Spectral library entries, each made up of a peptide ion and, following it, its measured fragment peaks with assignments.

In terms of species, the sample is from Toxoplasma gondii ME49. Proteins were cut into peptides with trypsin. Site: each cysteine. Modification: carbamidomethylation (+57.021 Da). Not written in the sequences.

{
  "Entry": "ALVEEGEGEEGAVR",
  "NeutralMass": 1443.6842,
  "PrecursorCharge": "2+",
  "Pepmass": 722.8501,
  "mzs": [157.120, 159.092, 171.133, 175.119, 185.126, 199.139, 200.127, 201.115, 229.119, 239.172, 246.156, 284.185, 358.161, 402.246, 413.183, 450.231, 531.275, 542.304, 547.663, 550.697, 555.053, 557.774, 559.698, 560.278, 561.347, 579.294, 584.235, 588.094, 591.269, 593.241, 594.166, 596.074, 596.820, 600.137, 600.539, 601.326, 602.389, 603.833, 605.736, 607.575, 609.743, 612.275, 612.751, 614.794, 616.686, 619.463, 621.881, 627.381, 629.266, 630.828, 631.258, 631.591, 632.556, 634.155, 635.350, 636.380, 640.612, 643.237, 644.129, 648.623, 649.926, 653.719, 658.785, 659.297, 660.214, 660.845, 665.430, 667.341, 668.611, 672.766, 673.777, 674.313, 677.548, 681.357, 682.292, 693.273, 694.304, 695.306, 701.300, 708.163, 713.845, 717.311, 718.086, 733.678, 762.710, 765.371, 838.355, 846.396, 859.456, 860.467, 903.418, 931.508, 935.416, 953.419, 1014.452, 1032.460, 1100.472, 1118.531, 1161.502, 1260.571],
  "intensities": [4172, 2146, 2273, 3066, 6518, 1983, 1694, 2663, 5087, 1734, 1832, 3484, 2198, 2595, 1954, 2420, 3147, 2362, 1864, 1905, 1893, 1820, 1820, 2976, 2629, 2502, 2093, 2946, 2134, 1767, 1708, 1627, 2168, 1616, 2363, 2069, 1721, 2646, 1970, 2096, 2856, 4365, 2353, 2861, 1727, 1748, 2152, 3332, 3005, 3591, 2120, 2251, 2566, 1737, 1799, 2425, 2656, 1686, 1678, 2099, 2379, 2036, 1981, 2231, 2198, 2075, 1645, 1705, 3418, 1965, 2267, 4787, 2195, 1835, 1682, 2185, 1611, 1625, 1642, 1730, 1769, 7001, 2206, 1644, 1824, 2763, 3484, 2239, 2457, 3527, 9999, 2021, 1920, 2959, 2705, 9467, 2164, 3081, 7270, 3183],
  "ann": ["", "", "", "y1", "b2", "", "", "", "", "", "", "", "", "y4", "", "", "", "", "", "", "", "", "", "", "", "", "", "", "", "", "", "", "", "", "", "", "", "", "", "", "", "", "", "", "", "", "", "", "", "", "", "", "", "", "", "", "", "", "", "", "", "", "", "", "", "", "", "", "", "", "", "", "", "", "", "", "", "", "", "", "precursor-H2O^2+", "", "", "", "", "", "", "y8", "", "", "y9", "", "", "", "y10-H2O", "y10", "b11", "", "y11", "y12"]
}
Certainty: 99%

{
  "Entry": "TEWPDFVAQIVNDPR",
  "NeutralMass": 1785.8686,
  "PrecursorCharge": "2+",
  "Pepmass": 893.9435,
  "mzs": [159.092, 175.115, 185.092, 200.133, 203.102, 213.091, 228.135, 230.113, 231.098, 242.128, 272.172, 300.160, 311.155, 329.160, 347.166, 360.156, 368.204, 416.193, 417.181, 431.224, 459.224, 501.237, 502.254, 512.231, 530.261, 552.281, 554.254, 570.294, 577.280, 581.289, 600.311, 617.314, 626.295, 632.315, 641.326, 642.285, 643.319, 645.318, 649.317, 658.323, 678.253, 684.364, 685.857, 709.412, 713.394, 728.433, 740.303, 743.362, 747.873, 749.320, 753.174, 756.359, 757.383, 757.743, 762.786, 766.086, 766.943, 771.424, 776.264, 778.896, 780.227, 794.763, 805.390, 814.326, 818.582, 841.447, 843.324, 844.416, 850.852, 875.396, 895.795, 912.496, 915.073, 919.415, 949.267, 949.523, 984.521, 1006.372, 1011.558, 1015.829, 1049.509, 1054.998, 1055.559, 1064.015, 1064.539, 1099.540, 1119.060, 1120.079, 1158.620, 1169.566, 1184.579, 1210.528, 1234.228, 1249.150, 1273.655, 1285.623, 1292.653, 1301.620, 1370.706, 1556.792],
  "intensities": [5541, 532, 411, 457, 787, 447, 682, 497, 1564, 309, 9999, 632, 304, 307, 356, 1010, 391, 493, 1046, 617, 431, 448, 303, 377, 388, 354, 387, 309, 346, 334, 1156, 379, 310, 346, 343, 325, 330, 302, 398, 627, 341, 464, 1354, 445, 1108, 313, 662, 341, 475, 350, 430, 334, 352, 407, 408, 440, 402, 904, 359, 1551, 312, 364, 412, 467, 308, 1565, 346, 347, 304, 392, 310, 3232, 344, 482, 305, 323, 376, 573, 1255, 424, 328, 441, 560, 354, 358, 830, 310, 427, 1171, 366, 391, 345, 296, 307, 997, 1014, 373, 514, 5165, 349],
  "ann": ["imm W", "", "", "", "a2", "", "", "", "b2", "", "y2", "", "", "", "", "internal-PDF", "", "", "b3", "", "internal-PDFV", "y4", "", "", "internal-PDFVA", "", "", "", "", "", "y5", "", "", "", "", "", "", "", "", "internal-PDFVAQ", "", "", "y12^2+", "", "y6", "", "", "", "", "", "", "", "", "", "", "", "", "", "", "y13^2+", "", "", "", "", "", "y7", "", "", "", "b7", "", "y8", "", "", "", "", "", "", "y9", "", "", "", "", "", "", "", "", "", "y10", "b10-H2O", "", "", "", "", "y11", "", "", "", "y12", "y13"]
}
Certainty: 99%

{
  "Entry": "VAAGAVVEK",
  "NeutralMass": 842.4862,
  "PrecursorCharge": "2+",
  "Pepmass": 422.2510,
  "mzs": [147.113, 155.081, 155.118, 157.098, 169.133, 171.113, 175.119, 183.113, 184.108, 197.129, 200.103, 200.139, 209.092, 226.119, 228.134, 240.134, 242.150, 244.130, 253.166, 258.145, 270.182, 271.140, 271.176, 276.156, 299.172, 303.178, 327.202, 329.190, 336.195, 337.197, 339.203, 340.187, 342.214, 357.213, 364.742, 370.208, 370.245, 375.224, 377.750, 378.243, 382.203, 386.756, 398.240, 400.221, 401.288, 404.244, 404.754, 405.178, 413.252, 413.742, 416.206, 416.262, 428.251, 456.246, 469.278, 472.325, 474.292, 487.299, 499.288, 515.331, 527.283, 545.330, 573.373, 598.319, 600.383, 602.351, 626.399, 644.409, 647.329, 671.385, 673.388, 730.447, 744.426],
  "intensities": [404, 128, 146, 100, 107, 4113, 280, 145, 126, 202, 144, 622, 269, 558, 396, 104, 340, 413, 122, 293, 144, 139, 285, 622, 429, 194, 149, 208, 203, 277, 297, 131, 134, 503, 431, 407, 123, 949, 234, 109, 104, 356, 431, 147, 148, 197, 264, 116, 950, 215, 100, 283, 121, 153, 284, 253, 578, 1683, 127, 114, 255, 420, 860, 235, 1734, 3230, 225, 3330, 137, 105, 9999, 101, 5912],
  "ann": ["y1", "", "", "", "", "b2", "", "", "", "", "internal-AAG", "", "", "", "internal-GAV", "", "b3", "", "", "y2-H2O", "internal-AVV", "internal-AAGA", "a4", "y2", "b4", "", "internal-GAVV", "", "", "y7^2+", "", "", "a5", "y3-H2O", "", "b5", "", "y3", "", "", "", "", "", "", "", "", "", "", "", "precursor-NH3^2+", "", "", "", "", "b6", "", "y4", "", "", "", "", "y5", "", "", "", "y6", "", "", "", "", "y7", "", "y8"]
}
Certainty: 99%

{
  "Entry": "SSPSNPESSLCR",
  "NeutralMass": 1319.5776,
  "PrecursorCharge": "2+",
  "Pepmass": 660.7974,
  "mzs": [157.097, 173.092, 175.071, 175.119, 185.092, 203.067, 232.141, 240.134, 281.124, 299.135, 304.162, 342.110, 410.189, 411.680, 416.712, 420.721, 424.701, 428.178, 438.163, 455.189, 481.207, 481.722, 483.850, 499.038, 499.601, 517.266, 537.219, 559.300, 560.279, 562.296, 565.288, 565.971, 567.099, 569.185, 571.947, 572.465, 573.764, 578.800, 579.304, 582.770, 583.421, 586.710, 587.588, 588.036, 588.073, 596.535, 596.709, 603.439, 605.681, 610.720, 612.602, 617.300, 618.320, 619.695, 619.738, 622.297, 624.673, 628.633, 628.764, 629.071, 636.033, 636.786, 642.561, 642.638, 642.720, 644.785, 649.815, 651.633, 651.816, 652.294, 663.561, 680.817, 700.344, 705.307, 718.524, 731.809, 733.351, 734.352, 746.838, 751.342, 753.341, 780.367, 797.365, 813.371, 834.423, 844.883, 848.394, 849.442, 866.933, 889.417, 897.389, 922.418, 926.868, 936.475, 937.438, 947.101, 962.437, 1049.470, 1090.488, 1146.523],
  "intensities": [1169, 723, 1169, 1189, 2008, 624, 804, 1107, 1572, 2844, 743, 645, 961, 641, 966, 901, 1581, 638, 963, 932, 627, 1991, 765, 603, 978, 575, 573, 867, 1226, 681, 1143, 1240, 639, 676, 626, 745, 9999, 763, 1265, 655, 584, 925, 594, 649, 581, 944, 748, 947, 882, 636, 830, 717, 749, 757, 681, 1640, 586, 700, 612, 794, 780, 586, 735, 604, 3137, 1371, 587, 843, 1647, 740, 697, 584, 818, 831, 1778, 814, 1567, 2109, 747, 1290, 817, 825, 1045, 632, 585, 749, 9403, 726, 584, 657, 924, 927, 718, 961, 795, 632, 1424, 1704, 633, 838],
  "ann": ["", "", "b2", "y1", "", "", "", "", "internal-PSN-H2O", "internal-PSN", "", "", "", "", "", "", "y7^2+", "internal-SNPE", "", "b5-H2O", "", "y8^2+", "", "", "", "", "", "", "", "", "", "", "", "", "", "", "y10^2+", "", "", "", "", "", "", "", "", "", "", "", "", "", "", "", "", "", "", "y5", "", "", "", "", "", "", "", "", "", "", "", "", "", "", "", "", "", "", "", "", "", "", "", "y6", "", "", "", "", "", "", "y7", "", "", "", "", "", "", "", "", "", "y8", "y9", "", "y10"]
}
Certainty: 99%

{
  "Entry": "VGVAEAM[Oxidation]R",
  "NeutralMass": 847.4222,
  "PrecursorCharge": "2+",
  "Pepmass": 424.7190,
  "mzs": [147.113, 157.097, 161.092, 171.113, 175.119, 185.085, 187.144, 211.144, 213.160, 215.139, 217.071, 224.114, 225.111, 231.113, 234.145, 235.083, 252.109, 256.166, 271.120, 272.172, 273.138, 280.169, 285.118, 286.140, 297.139, 298.119, 299.208, 322.154, 327.202, 329.193, 335.128, 340.192, 346.673, 353.841, 356.191, 367.185, 367.688, 368.215, 372.178, 372.677, 375.683, 379.673, 380.195, 381.190, 387.220, 392.718, 393.192, 396.846, 397.208, 398.675, 401.725, 403.175, 407.190, 407.680, 408.236, 411.241, 415.714, 416.195, 418.504, 418.900, 428.251, 435.271, 436.275, 446.968, 458.236, 473.258, 474.242, 477.214, 501.225, 506.266, 517.201, 522.235, 527.257, 529.273, 548.320, 552.260, 563.278, 565.321, 577.293, 584.832, 593.272, 596.306, 597.304, 598.292, 607.331, 620.341, 621.281, 628.341, 635.313, 636.318, 660.310, 662.322, 663.293, 678.406, 685.363, 692.340, 706.336, 731.337, 734.357, 749.362],
  "intensities": [628, 3491, 354, 1205, 1326, 472, 773, 971, 313, 453, 320, 414, 315, 366, 431, 912, 1784, 1339, 622, 352, 389, 366, 334, 331, 533, 319, 493, 462, 478, 805, 315, 315, 876, 325, 330, 870, 3313, 428, 599, 1416, 338, 666, 457, 581, 398, 426, 1811, 376, 456, 1333, 313, 659, 1181, 2442, 370, 735, 2702, 4694, 333, 371, 340, 436, 616, 538, 1544, 503, 491, 377, 767, 349, 441, 4460, 460, 4162, 435, 411, 342, 349, 509, 336, 9999, 1509, 3711, 870, 318, 313, 367, 728, 564, 586, 360, 409, 1285, 1021, 2812, 2688, 1189, 877, 539, 7973],
  "ann": ["", "b2", "", "", "y1", "", "", "", "", "", "", "", "", "", "", "", "", "b3", "", "", "", "", "", "", "y5^2+", "", "a4", "y2", "b4", "y3-CH4SO", "", "", "y6^2+", "", "", "", "", "", "", "", "", "", "", "", "", "precursor-CH4SO^2+", "y3", "", "", "", "", "", "", "", "", "", "precursor-H2O^2+", "", "", "", "", "", "", "", "y4-CH4SO", "", "", "", "", "", "", "y4", "", "y5-CH4SO", "", "", "", "", "", "", "y5", "", "", "", "", "", "", "y6-CH4SO", "", "", "", "", "", "", "y7-CH4SO", "y6", "", "", "", "y7"]
}
Certainty: 99%